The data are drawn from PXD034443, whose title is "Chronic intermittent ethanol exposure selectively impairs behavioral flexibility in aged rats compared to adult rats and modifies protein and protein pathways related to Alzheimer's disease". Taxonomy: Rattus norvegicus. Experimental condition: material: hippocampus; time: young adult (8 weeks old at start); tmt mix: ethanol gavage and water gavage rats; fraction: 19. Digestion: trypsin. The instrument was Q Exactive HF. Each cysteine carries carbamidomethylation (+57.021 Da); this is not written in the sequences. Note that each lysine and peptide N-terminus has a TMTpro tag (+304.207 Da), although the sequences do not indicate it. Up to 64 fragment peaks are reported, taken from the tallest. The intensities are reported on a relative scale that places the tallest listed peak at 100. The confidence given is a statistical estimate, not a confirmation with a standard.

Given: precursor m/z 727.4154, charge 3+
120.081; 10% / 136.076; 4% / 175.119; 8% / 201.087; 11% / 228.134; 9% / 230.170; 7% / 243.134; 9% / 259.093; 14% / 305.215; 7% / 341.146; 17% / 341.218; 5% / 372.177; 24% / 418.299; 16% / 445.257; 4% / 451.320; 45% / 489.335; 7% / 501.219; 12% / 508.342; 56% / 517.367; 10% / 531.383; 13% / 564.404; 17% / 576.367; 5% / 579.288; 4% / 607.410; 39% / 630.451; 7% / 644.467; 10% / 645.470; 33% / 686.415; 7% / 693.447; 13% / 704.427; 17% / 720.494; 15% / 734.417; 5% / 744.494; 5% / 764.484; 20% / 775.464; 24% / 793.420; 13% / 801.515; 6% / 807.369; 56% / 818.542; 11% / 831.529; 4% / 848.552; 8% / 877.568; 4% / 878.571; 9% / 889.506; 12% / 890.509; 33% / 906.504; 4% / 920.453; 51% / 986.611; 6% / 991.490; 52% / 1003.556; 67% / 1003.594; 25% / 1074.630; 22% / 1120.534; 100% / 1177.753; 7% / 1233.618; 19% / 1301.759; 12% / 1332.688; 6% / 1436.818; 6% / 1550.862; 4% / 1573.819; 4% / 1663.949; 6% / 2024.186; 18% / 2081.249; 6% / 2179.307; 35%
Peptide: EEEDLAEIVQLVGK
Conf.: near certain, 99%
Next best: -
Modified residues: only the fixed ones
Error: +0.5 ppm
Intensity explained: 46%
Bonds covered: 10 of 13
Organism: Rattus norvegicus
Neutral mass: 2179.224 Da
Cleavage: one end was not made by the enzyme
Assigned peaks:
120.081; 10% <?> / 136.076; 4% <?> / 175.119; 8% <?> / 201.087; 11% <int AE> / 228.134; 9% <int VQ> / 230.170; 7% <?> / 243.134; 9% <int EI> / 259.093; 14% <int EE> / 305.215; 7% <whole tag> / 341.146; 17% <?> / 341.218; 5% <int IVQ> / 372.177; 24% <?> / 418.299; 16% <?> / 445.257; 4% <?> / 451.320; 45% <y1+> / 489.335; 7% <?> / 501.219; 12% <?> / 508.342; 56% <y2+> / 517.367; 10% <?> / 531.383; 13% <?> / 564.404; 17% <?> / 576.367; 5% <?> / 579.288; 4% <?> / 607.410; 39% <y3+> / 630.451; 7% <?> / 644.467; 10% <?> / 645.470; 33% <?> / 686.415; 7% <?> / 693.447; 13% <?> / 704.427; 17% <?> / 720.494; 15% <y4+> / 734.417; 5% <?> / 744.494; 5% <?> / 764.484; 20% <?> / 775.464; 24% <?> / 793.420; 13% <?> / 801.515; 6% <?> / 807.369; 56% <b4+> / 818.542; 11% <?> / 831.529; 4% <y5-NH3+> / 848.552; 8% <y5+> / 877.568; 4% <?> / 878.571; 9% <?> / 889.506; 12% <?> / 890.509; 33% <?> / 906.504; 4% <?> / 920.453; 51% <b5+> / 986.611; 6% <?> / 991.490; 52% <b6+> / 1003.556; 67% <?> / 1003.594; 25% <?> / 1074.630; 22% <?> / 1120.534; 100% <b7+> / 1177.753; 7% <?> / 1233.618; 19% <b8+> / 1301.759; 12% <?> / 1332.688; 6% <b9+> / 1436.818; 6% <?> / 1550.862; 4% <?> / 1573.819; 4% <b11+> / 1663.949; 6% <?> / 2024.186; 18% <?> / 2081.249; 6% <?> / 2179.307; 35% <?>